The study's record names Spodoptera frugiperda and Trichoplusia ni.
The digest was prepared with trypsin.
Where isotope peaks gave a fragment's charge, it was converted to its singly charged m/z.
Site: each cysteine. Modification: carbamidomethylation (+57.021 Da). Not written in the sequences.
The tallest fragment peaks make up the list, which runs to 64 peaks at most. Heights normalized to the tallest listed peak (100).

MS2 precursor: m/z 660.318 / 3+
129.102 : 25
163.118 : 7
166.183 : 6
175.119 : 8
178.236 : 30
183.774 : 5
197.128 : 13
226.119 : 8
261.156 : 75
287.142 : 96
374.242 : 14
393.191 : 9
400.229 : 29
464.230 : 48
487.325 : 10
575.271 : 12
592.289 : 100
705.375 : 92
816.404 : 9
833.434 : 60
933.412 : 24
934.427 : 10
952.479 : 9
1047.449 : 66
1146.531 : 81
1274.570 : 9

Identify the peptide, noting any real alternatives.
- (-17.03)-QLEQAHNENVQLQASMR (prob. 99%)

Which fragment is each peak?
y1 = 175.119 | y3 = 393.191 | y4 = 464.230 | y5 = 592.289 | y6 = 705.375 | y7 = 833.434 | b8 = 933.412 | b9 = 1047.449 | b10 = 1146.531 | b11 = 1274.570 | y5-NH3 = 575.271 | y7-NH3 = 816.404 | a2 = 197.128